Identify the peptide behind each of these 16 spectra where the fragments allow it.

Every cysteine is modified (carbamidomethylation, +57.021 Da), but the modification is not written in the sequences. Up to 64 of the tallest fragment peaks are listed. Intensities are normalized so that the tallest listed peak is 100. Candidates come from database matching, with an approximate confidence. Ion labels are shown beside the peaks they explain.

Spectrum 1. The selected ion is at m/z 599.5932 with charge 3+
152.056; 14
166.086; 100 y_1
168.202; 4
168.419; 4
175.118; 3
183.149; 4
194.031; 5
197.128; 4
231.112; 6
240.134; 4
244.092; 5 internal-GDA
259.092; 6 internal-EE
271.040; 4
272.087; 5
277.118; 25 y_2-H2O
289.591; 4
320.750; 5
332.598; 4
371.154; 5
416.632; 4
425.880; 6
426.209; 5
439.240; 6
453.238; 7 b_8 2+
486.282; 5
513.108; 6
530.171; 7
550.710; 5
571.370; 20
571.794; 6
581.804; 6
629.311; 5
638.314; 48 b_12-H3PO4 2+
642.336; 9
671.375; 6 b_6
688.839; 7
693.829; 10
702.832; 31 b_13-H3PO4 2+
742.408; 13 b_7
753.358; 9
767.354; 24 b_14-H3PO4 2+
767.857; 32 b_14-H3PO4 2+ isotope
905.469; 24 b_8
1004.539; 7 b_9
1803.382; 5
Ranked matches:
1. KKELGDAYVSS(+79.97)DEEF (55%)
2. KKELGDAYVS(+79.97)SDEEF (40%)
Too few site-determining ions to place the modification firmly.

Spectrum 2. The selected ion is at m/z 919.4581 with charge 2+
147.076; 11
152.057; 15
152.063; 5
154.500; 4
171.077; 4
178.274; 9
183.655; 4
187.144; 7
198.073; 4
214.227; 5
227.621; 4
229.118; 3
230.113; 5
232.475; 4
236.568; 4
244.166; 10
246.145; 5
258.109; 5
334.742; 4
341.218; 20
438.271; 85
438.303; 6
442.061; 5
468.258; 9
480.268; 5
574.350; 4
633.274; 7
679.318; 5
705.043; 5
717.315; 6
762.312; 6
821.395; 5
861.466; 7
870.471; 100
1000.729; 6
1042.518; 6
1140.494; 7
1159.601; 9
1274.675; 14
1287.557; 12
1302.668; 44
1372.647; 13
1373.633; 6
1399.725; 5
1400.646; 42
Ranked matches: none found

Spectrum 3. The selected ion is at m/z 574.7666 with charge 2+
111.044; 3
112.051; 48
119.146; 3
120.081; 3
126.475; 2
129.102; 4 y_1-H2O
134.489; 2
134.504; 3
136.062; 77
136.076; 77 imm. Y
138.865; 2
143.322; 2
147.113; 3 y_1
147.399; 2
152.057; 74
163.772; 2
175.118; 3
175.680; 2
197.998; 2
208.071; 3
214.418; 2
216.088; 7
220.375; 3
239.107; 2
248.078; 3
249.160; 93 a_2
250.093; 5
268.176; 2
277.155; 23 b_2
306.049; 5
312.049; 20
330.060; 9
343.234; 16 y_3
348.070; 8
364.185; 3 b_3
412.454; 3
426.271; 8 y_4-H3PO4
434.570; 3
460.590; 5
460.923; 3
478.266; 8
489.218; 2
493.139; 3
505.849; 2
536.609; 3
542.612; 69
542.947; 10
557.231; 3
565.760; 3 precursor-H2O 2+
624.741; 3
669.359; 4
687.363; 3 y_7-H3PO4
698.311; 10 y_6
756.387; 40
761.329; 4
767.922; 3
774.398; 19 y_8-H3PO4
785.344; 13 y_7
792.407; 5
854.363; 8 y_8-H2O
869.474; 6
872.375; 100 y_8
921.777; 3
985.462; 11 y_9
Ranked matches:
1. YLSSSST(+79.97)PVK (80%)
2. YLSSSS(+79.97)TPVK (10%)
3. YLSSS(+79.97)STPVK (10%)
Too few site-determining ions to place the modification firmly.

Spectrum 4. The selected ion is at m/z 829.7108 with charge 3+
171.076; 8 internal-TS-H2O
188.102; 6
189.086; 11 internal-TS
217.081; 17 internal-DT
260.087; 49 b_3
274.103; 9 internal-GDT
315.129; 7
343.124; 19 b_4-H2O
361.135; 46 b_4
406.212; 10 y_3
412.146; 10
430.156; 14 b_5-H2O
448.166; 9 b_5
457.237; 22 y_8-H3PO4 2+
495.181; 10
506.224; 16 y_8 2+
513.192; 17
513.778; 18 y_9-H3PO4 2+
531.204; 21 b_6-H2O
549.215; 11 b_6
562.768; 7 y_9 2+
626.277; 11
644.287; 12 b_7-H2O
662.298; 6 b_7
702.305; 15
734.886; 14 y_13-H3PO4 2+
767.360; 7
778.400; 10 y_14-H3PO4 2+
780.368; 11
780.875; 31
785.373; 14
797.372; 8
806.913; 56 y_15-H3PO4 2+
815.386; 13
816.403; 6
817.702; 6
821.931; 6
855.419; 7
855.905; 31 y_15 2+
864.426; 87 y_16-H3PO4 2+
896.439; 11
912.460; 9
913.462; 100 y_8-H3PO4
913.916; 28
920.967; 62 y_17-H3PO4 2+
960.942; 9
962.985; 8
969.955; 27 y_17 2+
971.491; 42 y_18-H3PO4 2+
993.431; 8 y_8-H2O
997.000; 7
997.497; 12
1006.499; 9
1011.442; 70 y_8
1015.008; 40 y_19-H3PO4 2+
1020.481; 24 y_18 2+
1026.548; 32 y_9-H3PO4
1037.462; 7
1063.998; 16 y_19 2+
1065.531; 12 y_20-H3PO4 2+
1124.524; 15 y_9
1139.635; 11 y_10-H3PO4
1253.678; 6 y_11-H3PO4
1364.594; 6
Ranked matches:
1. SGDTSTLDGSSQNIIPNRAS(+79.97)MQK (99%)

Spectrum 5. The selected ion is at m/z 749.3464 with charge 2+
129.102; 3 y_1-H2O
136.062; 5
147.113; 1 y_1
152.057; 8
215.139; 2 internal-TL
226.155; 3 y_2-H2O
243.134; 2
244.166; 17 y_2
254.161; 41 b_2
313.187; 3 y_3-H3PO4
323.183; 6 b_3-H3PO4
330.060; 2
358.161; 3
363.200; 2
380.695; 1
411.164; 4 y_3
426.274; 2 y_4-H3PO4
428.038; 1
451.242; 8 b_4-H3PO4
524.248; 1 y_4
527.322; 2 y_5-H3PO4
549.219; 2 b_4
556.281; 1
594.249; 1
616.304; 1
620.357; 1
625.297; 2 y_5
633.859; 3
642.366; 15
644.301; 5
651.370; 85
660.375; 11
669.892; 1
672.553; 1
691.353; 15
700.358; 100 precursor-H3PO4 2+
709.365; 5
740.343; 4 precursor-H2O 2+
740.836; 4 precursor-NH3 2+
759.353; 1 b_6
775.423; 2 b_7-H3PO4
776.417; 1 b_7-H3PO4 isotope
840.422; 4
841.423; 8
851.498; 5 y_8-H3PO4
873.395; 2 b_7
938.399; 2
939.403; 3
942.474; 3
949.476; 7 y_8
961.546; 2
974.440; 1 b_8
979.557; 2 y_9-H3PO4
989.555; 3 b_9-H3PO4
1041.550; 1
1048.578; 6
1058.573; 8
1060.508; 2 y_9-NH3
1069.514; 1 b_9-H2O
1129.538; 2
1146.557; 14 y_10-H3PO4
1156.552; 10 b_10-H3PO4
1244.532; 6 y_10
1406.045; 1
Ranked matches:
1. RPS(+79.97)QPLNTLS(+79.97)PK (99%)

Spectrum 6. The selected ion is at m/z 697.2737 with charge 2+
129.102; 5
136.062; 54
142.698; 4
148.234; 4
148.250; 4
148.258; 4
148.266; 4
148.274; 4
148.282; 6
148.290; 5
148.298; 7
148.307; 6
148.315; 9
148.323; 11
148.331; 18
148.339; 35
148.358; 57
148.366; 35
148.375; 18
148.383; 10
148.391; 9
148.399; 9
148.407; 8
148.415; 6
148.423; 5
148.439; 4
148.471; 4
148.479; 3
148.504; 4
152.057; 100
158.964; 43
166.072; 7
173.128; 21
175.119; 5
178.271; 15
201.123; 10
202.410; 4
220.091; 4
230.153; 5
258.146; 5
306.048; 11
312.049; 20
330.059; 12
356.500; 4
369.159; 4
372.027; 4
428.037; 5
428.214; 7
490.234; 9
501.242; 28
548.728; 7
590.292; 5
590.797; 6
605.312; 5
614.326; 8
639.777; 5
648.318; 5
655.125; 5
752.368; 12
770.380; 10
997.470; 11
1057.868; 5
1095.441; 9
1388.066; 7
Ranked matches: none found

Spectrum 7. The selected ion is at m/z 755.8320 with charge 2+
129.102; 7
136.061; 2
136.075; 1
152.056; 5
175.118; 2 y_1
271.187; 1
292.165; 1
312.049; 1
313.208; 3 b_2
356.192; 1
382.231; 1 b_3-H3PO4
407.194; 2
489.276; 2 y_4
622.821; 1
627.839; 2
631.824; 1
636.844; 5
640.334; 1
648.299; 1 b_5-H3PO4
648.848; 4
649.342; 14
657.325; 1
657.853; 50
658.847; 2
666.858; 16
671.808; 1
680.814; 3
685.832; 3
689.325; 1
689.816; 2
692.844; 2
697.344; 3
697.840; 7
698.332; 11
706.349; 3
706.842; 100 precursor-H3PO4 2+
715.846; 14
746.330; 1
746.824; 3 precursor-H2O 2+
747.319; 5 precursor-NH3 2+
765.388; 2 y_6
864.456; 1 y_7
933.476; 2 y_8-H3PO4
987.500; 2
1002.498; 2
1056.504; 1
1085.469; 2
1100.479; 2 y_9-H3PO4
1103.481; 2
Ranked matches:
1. RRS(+79.97)S(+79.97)VFENISR (99%)

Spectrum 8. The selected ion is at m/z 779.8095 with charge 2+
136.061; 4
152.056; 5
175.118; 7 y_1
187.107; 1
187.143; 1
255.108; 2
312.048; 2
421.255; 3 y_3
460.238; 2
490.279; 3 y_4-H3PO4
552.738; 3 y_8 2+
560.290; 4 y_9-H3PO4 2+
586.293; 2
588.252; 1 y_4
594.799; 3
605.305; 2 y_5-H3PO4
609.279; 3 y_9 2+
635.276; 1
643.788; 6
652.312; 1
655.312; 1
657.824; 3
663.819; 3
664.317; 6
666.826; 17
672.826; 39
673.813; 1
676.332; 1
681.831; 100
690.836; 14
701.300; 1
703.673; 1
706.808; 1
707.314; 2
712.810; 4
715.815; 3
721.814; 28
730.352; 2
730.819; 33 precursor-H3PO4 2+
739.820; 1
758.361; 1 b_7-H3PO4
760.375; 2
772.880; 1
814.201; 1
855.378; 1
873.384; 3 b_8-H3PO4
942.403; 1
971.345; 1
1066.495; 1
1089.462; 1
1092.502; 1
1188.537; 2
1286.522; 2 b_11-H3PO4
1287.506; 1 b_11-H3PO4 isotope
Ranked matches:
1. S(+79.97)SSINMRDS(+79.97)FVR (50%)
2. SSS(+79.97)INMRDS(+79.97)FVR (30%)
3. SS(+79.97)SINMRDS(+79.97)FVR (20%)
Too few site-determining ions to place the modification firmly.

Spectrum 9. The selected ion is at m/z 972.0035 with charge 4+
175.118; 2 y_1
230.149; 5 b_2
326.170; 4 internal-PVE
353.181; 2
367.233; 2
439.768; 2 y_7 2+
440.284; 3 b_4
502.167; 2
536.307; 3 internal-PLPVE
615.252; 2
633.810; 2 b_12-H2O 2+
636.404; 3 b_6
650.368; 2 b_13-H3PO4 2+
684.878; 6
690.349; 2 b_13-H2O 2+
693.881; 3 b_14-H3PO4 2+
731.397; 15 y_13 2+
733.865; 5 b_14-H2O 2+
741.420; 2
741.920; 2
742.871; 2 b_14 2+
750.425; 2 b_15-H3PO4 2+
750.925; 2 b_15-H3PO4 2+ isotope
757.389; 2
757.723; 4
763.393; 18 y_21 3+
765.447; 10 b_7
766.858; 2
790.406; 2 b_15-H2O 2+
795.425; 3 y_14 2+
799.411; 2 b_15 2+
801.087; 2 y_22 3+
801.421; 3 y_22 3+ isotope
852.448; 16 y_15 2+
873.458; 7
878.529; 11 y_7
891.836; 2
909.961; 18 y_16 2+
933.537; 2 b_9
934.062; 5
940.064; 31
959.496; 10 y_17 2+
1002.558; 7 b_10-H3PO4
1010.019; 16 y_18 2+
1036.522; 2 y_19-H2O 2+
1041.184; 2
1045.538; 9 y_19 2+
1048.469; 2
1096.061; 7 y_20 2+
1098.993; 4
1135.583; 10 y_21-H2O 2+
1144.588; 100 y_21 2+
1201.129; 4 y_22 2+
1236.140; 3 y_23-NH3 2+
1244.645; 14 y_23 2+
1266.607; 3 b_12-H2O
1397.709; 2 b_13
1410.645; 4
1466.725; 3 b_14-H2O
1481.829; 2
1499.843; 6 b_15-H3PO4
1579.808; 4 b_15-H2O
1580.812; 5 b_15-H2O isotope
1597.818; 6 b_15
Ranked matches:
1. TKPLPVEPAS(+79.97)PSISLPTATVDNQPSGQVDSRPLHIR (95%)

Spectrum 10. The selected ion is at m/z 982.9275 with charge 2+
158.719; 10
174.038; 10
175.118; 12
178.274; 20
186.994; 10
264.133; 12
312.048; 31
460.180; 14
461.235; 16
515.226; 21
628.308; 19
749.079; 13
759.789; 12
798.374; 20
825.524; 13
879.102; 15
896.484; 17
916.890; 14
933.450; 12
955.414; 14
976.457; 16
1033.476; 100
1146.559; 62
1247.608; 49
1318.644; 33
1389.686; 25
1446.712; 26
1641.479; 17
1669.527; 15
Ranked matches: unknown

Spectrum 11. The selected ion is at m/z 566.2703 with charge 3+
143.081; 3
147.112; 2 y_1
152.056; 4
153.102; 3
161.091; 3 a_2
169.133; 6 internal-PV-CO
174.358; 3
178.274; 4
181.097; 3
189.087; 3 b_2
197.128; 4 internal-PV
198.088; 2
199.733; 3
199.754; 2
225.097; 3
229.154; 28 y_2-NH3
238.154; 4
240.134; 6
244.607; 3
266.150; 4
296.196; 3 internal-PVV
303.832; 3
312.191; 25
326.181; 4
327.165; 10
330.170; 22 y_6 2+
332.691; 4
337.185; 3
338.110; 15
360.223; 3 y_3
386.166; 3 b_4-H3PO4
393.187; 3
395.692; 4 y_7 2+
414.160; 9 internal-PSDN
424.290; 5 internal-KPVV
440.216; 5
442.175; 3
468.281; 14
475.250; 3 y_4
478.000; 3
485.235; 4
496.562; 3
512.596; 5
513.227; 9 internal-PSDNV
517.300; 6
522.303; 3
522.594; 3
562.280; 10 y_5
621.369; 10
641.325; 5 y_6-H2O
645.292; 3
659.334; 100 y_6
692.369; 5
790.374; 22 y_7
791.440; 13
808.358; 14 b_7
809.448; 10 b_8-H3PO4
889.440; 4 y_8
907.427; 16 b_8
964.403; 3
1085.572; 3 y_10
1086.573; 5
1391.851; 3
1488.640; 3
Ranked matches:
1. STS(+79.97)QKPVVMPSDNVK (85%)
2. S(+79.97)TSQKPVVMPSDNVK (10%)
Too few site-determining ions to place the modification firmly.

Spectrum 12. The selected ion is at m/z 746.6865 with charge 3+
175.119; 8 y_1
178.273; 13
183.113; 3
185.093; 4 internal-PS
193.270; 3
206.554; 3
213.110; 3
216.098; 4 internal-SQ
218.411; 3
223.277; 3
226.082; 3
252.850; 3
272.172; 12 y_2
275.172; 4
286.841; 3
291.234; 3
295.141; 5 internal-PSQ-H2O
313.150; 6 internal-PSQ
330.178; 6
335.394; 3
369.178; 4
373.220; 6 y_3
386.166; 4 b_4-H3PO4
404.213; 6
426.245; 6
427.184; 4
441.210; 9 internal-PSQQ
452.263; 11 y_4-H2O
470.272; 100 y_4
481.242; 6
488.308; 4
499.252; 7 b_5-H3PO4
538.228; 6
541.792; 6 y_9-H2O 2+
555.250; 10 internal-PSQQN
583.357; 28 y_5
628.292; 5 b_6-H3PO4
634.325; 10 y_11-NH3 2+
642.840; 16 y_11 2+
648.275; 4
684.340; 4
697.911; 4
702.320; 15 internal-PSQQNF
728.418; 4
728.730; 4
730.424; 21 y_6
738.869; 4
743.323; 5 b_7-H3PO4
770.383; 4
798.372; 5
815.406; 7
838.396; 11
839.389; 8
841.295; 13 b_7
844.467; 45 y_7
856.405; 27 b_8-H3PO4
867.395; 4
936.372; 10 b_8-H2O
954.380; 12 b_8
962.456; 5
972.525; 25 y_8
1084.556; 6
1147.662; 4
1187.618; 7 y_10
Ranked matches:
1. TSQS(+79.97)LEDLPSQQNFIPTPR (45%)
2. TS(+79.97)QSLEDLPSQQNFIPTPR (25%)
3. T(+79.97)SQSLEDLPSQQNFIPTPR (25%)
Too few site-determining ions to place the modification firmly.

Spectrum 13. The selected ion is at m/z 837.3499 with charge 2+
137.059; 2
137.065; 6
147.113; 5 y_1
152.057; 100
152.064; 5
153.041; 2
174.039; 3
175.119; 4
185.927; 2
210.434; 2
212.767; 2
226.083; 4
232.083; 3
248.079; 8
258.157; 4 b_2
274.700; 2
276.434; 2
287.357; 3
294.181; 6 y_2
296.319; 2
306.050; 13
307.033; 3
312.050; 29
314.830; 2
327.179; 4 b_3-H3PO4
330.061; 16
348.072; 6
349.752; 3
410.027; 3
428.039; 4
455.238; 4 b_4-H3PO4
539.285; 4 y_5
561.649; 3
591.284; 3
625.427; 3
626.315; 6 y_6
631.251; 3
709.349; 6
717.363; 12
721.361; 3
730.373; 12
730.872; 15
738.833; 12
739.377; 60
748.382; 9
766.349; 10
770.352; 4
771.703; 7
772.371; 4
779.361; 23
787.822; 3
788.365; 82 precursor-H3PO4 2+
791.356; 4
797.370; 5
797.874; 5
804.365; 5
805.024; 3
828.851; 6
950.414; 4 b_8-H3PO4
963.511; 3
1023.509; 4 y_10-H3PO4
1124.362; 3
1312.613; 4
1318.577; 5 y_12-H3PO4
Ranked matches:
1. RTS(+79.97)QSQS(+79.97)LSGSTFK (55%)
2. RTS(+79.97)QS(+79.97)QSLSGSTFK (35%)
Too few site-determining ions to place the modification firmly.

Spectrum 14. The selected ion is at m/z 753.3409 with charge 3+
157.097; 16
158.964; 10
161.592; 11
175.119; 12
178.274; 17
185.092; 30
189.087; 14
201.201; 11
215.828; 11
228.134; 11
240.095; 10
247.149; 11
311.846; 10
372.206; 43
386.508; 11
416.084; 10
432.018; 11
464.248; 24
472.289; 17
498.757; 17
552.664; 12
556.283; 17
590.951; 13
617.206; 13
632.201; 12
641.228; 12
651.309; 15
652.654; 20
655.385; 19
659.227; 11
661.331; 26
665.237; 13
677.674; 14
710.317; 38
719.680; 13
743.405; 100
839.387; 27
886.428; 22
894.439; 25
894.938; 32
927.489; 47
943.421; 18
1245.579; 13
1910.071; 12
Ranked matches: unassigned

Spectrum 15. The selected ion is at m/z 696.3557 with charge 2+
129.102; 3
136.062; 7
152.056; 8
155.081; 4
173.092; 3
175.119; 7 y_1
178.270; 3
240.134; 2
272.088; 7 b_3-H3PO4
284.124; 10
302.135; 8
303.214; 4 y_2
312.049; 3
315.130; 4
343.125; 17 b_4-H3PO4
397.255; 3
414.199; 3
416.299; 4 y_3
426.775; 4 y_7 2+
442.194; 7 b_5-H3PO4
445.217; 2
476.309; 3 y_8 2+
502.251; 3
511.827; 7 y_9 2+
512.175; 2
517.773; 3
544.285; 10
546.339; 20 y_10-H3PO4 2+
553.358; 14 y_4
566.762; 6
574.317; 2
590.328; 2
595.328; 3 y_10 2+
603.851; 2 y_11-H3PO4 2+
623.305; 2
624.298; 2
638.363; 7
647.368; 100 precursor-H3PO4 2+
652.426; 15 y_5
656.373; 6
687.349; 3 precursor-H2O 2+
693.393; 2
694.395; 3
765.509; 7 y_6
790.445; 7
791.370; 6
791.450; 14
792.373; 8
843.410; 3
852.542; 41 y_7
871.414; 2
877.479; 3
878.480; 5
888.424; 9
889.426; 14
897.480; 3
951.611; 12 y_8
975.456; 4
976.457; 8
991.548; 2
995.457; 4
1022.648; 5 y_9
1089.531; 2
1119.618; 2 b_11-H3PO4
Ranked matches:
1. SDS(+79.97)AVSIVHLKR (99%)

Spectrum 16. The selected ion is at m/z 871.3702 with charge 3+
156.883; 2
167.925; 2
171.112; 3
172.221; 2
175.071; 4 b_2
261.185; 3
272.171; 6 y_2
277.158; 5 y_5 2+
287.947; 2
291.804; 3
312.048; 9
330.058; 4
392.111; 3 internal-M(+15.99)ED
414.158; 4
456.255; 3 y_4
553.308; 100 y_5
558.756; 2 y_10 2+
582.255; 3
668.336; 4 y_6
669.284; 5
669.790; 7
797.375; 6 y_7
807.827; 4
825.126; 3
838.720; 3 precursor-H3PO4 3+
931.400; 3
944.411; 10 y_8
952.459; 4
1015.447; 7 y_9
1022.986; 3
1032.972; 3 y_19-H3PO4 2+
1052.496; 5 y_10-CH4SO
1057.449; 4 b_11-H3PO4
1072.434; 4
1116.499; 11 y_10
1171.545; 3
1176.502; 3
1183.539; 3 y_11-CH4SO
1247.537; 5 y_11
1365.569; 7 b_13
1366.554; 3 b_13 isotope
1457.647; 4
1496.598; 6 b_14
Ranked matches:
1. SSSSTSLNSHS(+79.97)PLMTAM(+15.99)EDPPSPR (55%)
2. SSSSTS(+79.97)LNSHSPLMTAM(+15.99)EDPPSPR (20%)
3. SSSSTSLNS(+79.97)HSPLMTAM(+15.99)EDPPSPR (15%)
Too few site-determining ions to place the modification firmly.

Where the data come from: The study's record names Saccharomyces cerevisiae and Homo sapiens. Tandem mass spectra were obtained on Orbitrap Fusion Lumos.